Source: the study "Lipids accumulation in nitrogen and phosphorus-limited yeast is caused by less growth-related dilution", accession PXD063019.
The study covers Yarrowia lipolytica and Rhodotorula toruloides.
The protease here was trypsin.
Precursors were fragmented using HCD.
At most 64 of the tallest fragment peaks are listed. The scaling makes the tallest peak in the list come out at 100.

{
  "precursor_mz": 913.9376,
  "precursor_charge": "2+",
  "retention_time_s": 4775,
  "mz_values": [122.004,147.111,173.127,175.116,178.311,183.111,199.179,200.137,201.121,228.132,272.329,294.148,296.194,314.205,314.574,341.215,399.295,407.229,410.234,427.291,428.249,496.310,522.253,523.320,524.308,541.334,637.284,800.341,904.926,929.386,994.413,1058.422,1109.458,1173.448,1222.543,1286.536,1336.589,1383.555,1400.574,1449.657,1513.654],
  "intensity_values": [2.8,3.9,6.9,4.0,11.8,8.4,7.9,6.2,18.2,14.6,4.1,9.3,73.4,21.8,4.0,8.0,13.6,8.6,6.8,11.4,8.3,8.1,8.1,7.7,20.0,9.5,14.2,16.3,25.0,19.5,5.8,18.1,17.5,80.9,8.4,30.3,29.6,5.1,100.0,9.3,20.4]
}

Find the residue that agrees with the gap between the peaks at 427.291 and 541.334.
The separation is 114.043, consistent with asparagine (N) at residue mass 114.043.

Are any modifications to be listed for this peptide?
Yes. To report: oxidation on M14.

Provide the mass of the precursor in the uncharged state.
Mass (neutral) 1825.861 Da, computed as (m/z − 1.00728) × 2.

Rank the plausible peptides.
ISLINLDEEYDDLM(ox)K
Posterior probability: 99%
Other possibilities: none

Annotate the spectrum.
y1 +K 147.111, y2 +M(ox) 294.148, y3 +L 407.229, y4 +D 522.253, y5 +D 637.284, y6 +Y 800.341, y7 +E 929.386, y8 +E 1058.422, y9 +D 1173.448, y10 +L 1286.536, y11 +N 1400.574, y12 +I 1513.654, b2 +IS 201.121, b3 +L 314.205, b4 +I 427.291, b5 +N 541.334, y9-CH4SO 1109.458, y10-CH4SO 1222.543, y11-NH3 1383.555, y12-CH4SO 1449.657, b2-H2O 183.111, b3-H2O 296.194, b5-H2O 523.320, b5-NH3 524.308, a2 173.127, a4 399.295, precursor-H2O 2+ 904.926, int IN-CO 200.137, int IN 228.132, int LIN 341.215, int SLIN 428.249

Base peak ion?
m/z 1400.574 is identified as y11, representing the last 11 residues (NLDEEYDDLMK), charge 1+.

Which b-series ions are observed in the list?
b2, b3, b4 and b5.

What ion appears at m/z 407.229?
m/z 407.229 corresponds to y3, i.e. the last 3 residues (LMK), charge 1+.